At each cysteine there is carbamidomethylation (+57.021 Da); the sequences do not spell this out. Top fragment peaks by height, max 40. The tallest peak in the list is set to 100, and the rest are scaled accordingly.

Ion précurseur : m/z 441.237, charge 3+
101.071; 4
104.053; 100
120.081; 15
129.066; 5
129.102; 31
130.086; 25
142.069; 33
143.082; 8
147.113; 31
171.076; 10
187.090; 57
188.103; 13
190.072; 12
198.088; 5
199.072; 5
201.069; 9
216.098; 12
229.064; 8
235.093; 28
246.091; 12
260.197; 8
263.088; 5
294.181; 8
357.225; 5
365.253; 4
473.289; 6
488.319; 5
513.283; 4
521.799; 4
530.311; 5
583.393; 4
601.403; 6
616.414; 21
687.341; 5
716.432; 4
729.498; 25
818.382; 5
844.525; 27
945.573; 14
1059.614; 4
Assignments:
imm. M	104.05
y1-H2O	129.10
y1	147.11
a2	235.09
y7	844.53
y6	729.50
y1-NH3	130.09
y5	616.41
y8	945.57
internal NT-CO	188.10
internal MN	246.09
internal NT	216.10
y2	260.20
y8(2+)	473.29
b2	263.09
internal NT-H2O	198.09
internal LSR	357.23
y9(2+)	530.31
y9	1059.61
y6(2+)	365.25
y9-NH3(2+)	521.80
Best candidate: MMNTDLSRILK
Estimated confidence: 0.99
Runners-up: none in contention
Mods: none; Calculated monoisotopic mass: 1320.6894 Da; Explained intensity: 65%; Backbone bonds with an ion: 7 of 10; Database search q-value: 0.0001; Taxon: Mus musculus

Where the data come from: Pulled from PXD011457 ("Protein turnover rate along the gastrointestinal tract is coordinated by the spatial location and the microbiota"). Source species: Mus musculus. Epithelial cells were lysed in boiling SDS buffer, digested with LysC by FASP and fractionated by SAX into pH fractions. Mucus samples were prepared by FASP with guanidinium chloride. Analysis was by nanoLC-MS/MS on a Q Exactive. The sample: fraction: SAX fraction pH 3. Which fragmentation method? HCD.